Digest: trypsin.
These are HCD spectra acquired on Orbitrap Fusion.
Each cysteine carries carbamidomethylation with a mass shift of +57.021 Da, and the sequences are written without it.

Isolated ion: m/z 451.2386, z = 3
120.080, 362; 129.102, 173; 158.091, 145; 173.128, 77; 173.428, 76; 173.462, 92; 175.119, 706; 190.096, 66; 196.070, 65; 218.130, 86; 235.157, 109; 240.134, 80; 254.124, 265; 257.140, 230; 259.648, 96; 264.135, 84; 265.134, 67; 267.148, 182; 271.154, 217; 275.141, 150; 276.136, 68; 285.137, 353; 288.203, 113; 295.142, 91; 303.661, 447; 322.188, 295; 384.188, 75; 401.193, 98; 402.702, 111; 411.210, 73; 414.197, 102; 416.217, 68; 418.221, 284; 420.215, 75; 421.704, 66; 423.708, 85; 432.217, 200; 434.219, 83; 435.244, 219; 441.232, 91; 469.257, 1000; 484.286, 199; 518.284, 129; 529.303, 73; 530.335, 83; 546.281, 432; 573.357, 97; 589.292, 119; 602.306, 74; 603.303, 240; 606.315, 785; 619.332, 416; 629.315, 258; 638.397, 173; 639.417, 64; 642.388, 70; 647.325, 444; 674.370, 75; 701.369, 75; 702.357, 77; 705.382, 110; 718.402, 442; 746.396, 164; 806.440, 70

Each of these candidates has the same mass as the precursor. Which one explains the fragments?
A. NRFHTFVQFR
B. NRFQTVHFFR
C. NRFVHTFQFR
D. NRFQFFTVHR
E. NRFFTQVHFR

Chosen: B (NRFQTVHFFR).

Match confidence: 0.99
Annotation: y3 = 469.257; y4 = 606.315; y1 = 175.119; y4++ = 303.661; b5 = 647.325; a6 = 718.402; b4 = 546.281; y9++ = 619.332; imm F = 120.080; int. HF = 285.137; y2 = 322.188; b3 = 418.221; b2-NH3 = 254.124; b5-H2O = 629.315; int. HF-CO = 257.140; b2 = 271.154; b6 = 746.396; y1-NH3 = 158.091; a4 = 518.284; b9++ = 589.292; y5 = 705.382; b3-NH3 = 401.193; y4-NH3++ = 295.142; y6 = 806.440; int. FQ = 276.136; b4-NH3++ = 265.134